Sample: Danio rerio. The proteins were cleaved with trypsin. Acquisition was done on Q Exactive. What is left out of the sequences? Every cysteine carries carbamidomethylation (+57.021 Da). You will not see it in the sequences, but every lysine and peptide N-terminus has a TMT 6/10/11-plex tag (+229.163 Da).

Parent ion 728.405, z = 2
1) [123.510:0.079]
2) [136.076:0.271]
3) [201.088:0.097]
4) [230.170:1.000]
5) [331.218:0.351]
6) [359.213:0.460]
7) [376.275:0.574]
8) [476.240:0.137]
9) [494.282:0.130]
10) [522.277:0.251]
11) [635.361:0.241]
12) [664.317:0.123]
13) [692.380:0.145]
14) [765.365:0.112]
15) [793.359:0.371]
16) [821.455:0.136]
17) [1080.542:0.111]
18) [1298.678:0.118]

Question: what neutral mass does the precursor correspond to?
Neutral mass = 2 × (m/z − 1.00728) = 1454.795 Da.

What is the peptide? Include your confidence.
  EYLGATTDK	high, 99%

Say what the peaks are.
imm(Y)	136.076
whole tag	230.170
a1	331.218
b1	359.213
y1	376.275
a2	494.282
b2	522.277
b3	635.361
b4	692.380
y6	821.455
b8	1080.542